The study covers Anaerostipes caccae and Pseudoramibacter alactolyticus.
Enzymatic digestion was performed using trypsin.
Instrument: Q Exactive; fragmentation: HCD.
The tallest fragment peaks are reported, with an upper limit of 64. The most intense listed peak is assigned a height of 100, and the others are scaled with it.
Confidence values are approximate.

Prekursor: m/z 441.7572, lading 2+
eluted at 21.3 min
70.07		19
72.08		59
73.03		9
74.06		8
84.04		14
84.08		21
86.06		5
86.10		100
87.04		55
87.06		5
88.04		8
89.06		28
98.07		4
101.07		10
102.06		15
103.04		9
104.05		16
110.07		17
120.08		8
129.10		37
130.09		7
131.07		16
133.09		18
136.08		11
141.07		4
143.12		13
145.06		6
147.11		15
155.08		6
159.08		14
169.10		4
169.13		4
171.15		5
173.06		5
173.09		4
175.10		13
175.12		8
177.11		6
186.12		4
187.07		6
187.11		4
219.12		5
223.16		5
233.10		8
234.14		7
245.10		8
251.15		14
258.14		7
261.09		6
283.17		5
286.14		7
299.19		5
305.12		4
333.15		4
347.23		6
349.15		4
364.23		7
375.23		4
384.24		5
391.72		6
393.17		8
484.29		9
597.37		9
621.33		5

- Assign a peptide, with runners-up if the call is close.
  {"DGLIHISK": "99%"}

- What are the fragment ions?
  84.08 [Imm-K-NH3], 86.10 [Imm-L/I], 88.04 [a1+], 110.07 [Imm-H], 129.10 [y1-H2O+], 130.09 [y1-NH3+], 145.06 [a2+], 147.11 [y1+], 173.06 [b2+], 234.14 [y2+], 258.14 [a3+], 286.14 [b3+], 299.19 [y5++], 347.23 [y3+], 364.23 [LIH internal], 375.23 [y7-H2O++], 384.24 [y7++], 484.29 [y4+], 597.37 [y5+]